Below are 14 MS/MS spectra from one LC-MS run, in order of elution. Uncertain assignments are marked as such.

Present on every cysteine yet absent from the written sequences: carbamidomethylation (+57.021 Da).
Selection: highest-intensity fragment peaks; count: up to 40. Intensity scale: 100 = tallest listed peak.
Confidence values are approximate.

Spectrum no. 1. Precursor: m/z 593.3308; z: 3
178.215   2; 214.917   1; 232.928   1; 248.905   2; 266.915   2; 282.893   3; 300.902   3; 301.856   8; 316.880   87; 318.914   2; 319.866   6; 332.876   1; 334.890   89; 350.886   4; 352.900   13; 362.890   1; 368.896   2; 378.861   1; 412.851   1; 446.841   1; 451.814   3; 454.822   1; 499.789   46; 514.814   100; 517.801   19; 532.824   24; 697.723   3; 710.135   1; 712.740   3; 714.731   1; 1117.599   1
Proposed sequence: unassigned

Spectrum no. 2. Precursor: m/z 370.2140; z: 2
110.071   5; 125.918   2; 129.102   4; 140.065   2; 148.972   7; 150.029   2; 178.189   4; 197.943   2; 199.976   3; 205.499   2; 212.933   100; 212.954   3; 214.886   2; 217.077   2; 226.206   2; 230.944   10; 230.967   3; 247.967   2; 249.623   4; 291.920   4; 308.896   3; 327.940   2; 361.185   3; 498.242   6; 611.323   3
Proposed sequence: KGPGAGPR
Certainty: low, 55%
Assignments:
* 611.323 = y(7)

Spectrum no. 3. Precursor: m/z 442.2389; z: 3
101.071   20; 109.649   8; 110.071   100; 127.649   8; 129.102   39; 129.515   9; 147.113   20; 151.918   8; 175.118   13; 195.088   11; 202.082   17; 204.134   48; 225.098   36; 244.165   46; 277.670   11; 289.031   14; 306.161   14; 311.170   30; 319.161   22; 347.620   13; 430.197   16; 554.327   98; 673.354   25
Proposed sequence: no peptide assigned

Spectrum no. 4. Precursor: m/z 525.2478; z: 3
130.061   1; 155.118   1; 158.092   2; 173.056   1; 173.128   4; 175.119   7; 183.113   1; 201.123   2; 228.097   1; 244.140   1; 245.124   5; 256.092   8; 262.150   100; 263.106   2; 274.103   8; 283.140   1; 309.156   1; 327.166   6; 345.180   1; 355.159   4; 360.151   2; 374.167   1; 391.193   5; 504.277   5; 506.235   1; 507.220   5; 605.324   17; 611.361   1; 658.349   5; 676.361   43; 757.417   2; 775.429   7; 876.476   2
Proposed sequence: no reliable match

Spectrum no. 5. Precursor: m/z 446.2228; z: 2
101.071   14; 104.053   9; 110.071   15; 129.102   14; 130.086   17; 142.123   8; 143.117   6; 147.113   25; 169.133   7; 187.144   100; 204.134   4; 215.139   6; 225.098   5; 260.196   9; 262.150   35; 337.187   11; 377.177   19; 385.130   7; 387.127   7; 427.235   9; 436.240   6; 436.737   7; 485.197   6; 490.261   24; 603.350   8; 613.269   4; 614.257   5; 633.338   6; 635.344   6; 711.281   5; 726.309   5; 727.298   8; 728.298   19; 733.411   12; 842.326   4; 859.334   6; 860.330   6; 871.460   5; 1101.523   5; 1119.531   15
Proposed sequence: no confident match

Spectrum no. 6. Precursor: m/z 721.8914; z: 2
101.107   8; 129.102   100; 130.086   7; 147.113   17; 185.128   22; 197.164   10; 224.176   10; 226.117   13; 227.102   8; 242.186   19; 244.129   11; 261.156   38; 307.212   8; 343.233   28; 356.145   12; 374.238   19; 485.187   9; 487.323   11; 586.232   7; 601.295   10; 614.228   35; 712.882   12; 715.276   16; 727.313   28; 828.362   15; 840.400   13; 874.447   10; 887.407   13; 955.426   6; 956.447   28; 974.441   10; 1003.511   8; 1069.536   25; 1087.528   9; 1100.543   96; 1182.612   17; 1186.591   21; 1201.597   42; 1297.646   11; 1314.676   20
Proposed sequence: no peptide assigned

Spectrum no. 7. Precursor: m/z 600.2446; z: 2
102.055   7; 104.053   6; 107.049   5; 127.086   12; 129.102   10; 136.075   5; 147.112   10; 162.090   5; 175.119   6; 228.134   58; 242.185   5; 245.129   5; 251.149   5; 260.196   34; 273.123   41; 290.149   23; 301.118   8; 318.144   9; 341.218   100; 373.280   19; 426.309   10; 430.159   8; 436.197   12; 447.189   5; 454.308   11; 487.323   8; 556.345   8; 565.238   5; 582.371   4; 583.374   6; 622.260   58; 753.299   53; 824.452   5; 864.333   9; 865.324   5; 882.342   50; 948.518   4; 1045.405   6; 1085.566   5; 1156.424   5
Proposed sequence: no reliable match

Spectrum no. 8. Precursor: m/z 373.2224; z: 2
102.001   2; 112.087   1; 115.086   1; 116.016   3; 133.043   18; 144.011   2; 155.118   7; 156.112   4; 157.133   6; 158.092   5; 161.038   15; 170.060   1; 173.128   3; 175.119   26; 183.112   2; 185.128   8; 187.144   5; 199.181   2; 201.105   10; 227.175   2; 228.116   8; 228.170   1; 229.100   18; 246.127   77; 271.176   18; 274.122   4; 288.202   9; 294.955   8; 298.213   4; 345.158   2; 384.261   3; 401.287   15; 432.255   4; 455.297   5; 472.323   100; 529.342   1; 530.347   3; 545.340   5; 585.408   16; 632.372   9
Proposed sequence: unidentified

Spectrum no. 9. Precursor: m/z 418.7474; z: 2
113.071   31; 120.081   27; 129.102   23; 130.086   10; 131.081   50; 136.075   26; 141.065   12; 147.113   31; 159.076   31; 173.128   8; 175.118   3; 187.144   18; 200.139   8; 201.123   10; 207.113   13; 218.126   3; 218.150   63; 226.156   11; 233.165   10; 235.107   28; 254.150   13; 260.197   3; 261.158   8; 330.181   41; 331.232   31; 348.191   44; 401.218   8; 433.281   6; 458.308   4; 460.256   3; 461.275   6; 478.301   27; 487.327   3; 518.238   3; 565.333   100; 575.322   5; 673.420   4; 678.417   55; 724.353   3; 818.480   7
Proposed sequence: GTLSFIAK
Certainty: very high, 98%
Molecular formula: C39H65N9O11
Error: -0.1 ppm
Assignments:
* 120.081 = imm F
* 129.102 = y(1)-H2O
* 130.086 = y(1)-NH3
* 131.081 = a(2)
* 141.065 = b(2)-H2O
* 147.113 = y(1)
* 159.076 = b(2)
* 200.139 = y(2)-H2O
* 201.123 = y(2)-NH3
* 207.113 = int(SF-CO)
* 218.150 = y(2)
* 233.165 = int(FI-CO)
* 235.107 = int(SF)
* 254.150 = b(3)-H2O
* 261.158 = int(FI)
* 330.181 = int(LSF-H2O)
* 331.232 = y(3)
* 348.191 = int(LSF)
* 461.275 = y(4)-NH3
* 478.301 = y(4)
* 565.333 = y(5)
* 678.417 = y(6)

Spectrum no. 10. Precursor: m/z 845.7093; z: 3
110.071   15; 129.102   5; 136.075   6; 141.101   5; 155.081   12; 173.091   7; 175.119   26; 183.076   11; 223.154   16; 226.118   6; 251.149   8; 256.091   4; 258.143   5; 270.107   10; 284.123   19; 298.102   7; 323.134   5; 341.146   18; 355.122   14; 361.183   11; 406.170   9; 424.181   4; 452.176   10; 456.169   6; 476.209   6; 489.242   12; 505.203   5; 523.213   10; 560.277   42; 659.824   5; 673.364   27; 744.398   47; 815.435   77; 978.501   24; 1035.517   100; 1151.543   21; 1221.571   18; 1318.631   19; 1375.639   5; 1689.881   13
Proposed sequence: not identified

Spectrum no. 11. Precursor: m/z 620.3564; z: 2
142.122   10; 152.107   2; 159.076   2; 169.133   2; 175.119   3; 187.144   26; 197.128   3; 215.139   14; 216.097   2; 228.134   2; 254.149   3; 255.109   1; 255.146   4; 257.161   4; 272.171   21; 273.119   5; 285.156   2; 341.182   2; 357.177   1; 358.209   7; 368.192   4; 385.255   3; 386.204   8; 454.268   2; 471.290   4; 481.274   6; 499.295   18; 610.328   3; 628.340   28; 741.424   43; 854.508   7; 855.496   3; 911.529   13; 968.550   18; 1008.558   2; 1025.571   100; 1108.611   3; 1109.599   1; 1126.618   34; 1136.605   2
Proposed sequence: LLQGLSEGGPLR
Certainty: low, 40%
Next best: LLQGSLEGGPLR, very low, 10%
Assignments (best match):
* 175.119 = y(1)
* 385.255 = y(3)
* 386.204 = int(QGLS)
* 499.295 = y(5)
* 610.328 = y(6)-H2O
* 628.340 = y(6)
* 741.424 = b(7)
* 1108.611 = y(11)-H2O
* 1109.599 = y(11)-NH3
* 1126.618 = y(11)

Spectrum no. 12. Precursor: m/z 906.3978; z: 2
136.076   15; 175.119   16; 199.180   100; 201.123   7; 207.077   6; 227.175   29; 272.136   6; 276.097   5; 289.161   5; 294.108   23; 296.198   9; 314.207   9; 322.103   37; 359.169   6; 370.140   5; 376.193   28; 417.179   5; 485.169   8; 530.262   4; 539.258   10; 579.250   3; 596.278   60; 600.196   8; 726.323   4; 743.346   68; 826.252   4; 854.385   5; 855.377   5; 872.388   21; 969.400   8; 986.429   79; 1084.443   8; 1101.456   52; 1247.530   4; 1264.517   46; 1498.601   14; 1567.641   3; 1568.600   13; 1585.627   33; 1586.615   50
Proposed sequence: no peptide assigned

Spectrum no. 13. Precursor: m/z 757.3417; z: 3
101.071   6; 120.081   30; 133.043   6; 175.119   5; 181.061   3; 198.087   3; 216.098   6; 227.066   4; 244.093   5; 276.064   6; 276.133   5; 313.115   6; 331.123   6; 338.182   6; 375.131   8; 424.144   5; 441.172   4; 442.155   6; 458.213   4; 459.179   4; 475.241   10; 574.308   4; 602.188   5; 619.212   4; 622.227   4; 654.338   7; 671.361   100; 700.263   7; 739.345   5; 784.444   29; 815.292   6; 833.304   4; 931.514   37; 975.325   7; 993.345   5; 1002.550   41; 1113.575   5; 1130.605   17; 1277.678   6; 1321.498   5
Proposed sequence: none found

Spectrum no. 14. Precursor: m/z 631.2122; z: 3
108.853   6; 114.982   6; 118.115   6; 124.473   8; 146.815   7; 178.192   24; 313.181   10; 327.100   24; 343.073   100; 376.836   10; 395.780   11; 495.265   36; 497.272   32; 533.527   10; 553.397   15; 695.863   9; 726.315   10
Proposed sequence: no confident match

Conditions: Deep-scale proteomes of cell line models used in SARS-CoV-2 research (Calu-3, Caco-2, ACE2-transfected A549, Vero E6) and proteome changes upon viral infection of Vero E6 cells, reanalysed here. Cell lysate digested and fractionated offline (about 48 fractions); fractions analysed by LC-MS/MS on an Orbitrap Fusion Lumos, processed with MaxQuant. Enzyme: trypsin. Instrument used: Orbitrap Fusion Lumos.